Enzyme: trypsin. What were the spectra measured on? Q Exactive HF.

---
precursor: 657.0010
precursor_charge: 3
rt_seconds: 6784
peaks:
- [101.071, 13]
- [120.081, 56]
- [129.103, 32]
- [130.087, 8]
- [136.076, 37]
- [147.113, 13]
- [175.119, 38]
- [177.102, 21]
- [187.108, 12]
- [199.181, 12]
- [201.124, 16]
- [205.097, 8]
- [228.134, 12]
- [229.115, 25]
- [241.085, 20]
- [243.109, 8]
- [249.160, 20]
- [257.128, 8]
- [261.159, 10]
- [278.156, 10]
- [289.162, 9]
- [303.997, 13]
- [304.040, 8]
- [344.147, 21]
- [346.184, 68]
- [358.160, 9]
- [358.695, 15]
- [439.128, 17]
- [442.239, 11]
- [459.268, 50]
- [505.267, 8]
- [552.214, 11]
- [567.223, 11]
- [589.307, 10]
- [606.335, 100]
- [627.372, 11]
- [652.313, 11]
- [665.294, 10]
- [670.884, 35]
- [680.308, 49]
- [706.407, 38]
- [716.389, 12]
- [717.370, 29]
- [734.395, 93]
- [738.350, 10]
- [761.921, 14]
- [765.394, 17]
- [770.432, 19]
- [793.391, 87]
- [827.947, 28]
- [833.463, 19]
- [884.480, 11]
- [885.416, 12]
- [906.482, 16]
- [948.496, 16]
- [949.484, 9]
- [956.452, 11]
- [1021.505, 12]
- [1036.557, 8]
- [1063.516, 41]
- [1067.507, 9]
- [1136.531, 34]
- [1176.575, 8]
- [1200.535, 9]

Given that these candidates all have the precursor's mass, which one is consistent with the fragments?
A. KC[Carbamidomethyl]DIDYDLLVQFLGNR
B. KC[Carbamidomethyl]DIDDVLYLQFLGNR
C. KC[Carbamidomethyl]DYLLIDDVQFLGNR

Chosen: C (KC[Carbamidomethyl]DYLLIDDVQFLGNR).

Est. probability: 99%
Ion assignments: 175.119 -> y1, 289.162 -> y2, 346.184 -> y3, 459.268 -> y4, 606.335 -> y5, 734.395 -> y6, 833.463 -> y7, 948.496 -> y8, 1063.516 -> y9, 567.223 -> b4, 680.308 -> b5, 793.391 -> b6, 906.482 -> b7, 1021.505 -> b8, 1136.531 -> b9, 442.239 -> y4-NH3, 589.307 -> y5-NH3, 717.370 -> y6-NH3, 652.313 -> a5, 765.394 -> a6, 228.134 -> internal VQ, 261.159 -> internal FL, 344.147 -> internal IDD, 439.128 -> internal C[Carbamidomethyl]DY, 505.267 -> internal DYLL, 552.214 -> internal C[Carbamidomethyl]DYL, 101.071 -> Q immonium, 120.081 -> F immonium, 136.076 -> Y immonium
Probable second peptide in the scan: IDEAFIESMMK (2+, m/z 657.31): 147.113 -> y1, 358.160 -> b3, 738.350 -> y6, 885.416 -> y7, 956.452 -> y8, 1200.535 -> y10